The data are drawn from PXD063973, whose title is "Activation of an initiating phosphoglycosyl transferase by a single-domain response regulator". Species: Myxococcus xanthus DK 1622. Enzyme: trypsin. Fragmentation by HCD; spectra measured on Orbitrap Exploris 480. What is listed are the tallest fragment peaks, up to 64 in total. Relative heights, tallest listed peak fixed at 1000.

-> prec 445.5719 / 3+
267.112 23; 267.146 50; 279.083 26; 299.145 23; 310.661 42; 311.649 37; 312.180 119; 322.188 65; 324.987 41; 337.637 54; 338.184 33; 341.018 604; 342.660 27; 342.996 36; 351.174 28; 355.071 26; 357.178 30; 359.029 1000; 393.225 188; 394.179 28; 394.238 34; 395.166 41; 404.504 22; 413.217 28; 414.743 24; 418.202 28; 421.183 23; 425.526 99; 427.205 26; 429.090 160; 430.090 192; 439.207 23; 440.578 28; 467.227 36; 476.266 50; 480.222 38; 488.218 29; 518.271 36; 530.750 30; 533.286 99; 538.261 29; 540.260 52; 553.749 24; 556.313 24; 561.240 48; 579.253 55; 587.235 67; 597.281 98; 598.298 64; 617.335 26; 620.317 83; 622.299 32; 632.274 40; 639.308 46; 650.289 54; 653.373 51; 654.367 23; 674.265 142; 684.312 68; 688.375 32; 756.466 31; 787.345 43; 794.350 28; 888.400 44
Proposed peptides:
* AGAVVM(ox)HPGPINR, good, 90%
Molecular formula: C57H95N19O16S; Mass error: +1.0 ppm; Protein match: Aspartate carbamoyltransferase catalytic subunit (pyrB, Q1D6L9); Species: Myxococcus xanthus; Precursor neutral mass: 1333.694 Da; Order not fixed by the main ion series: A1-H7, G9-P10, I11-R13
Annotated peaks: b10++ = 467.23, y5+ = 556.31, y6+ = 653.37
Apparently also in the isolation window: AEHGPSASGM(ox)AFR, charge 3, m/z 445.20; its peaks: y2+ = 322.19, y3+ = 393.23, b4+ = 395.17, y4+ = 540.26, b6+ = 579.25, y5+ = 597.28, b7+ = 650.29, y6+ = 684.31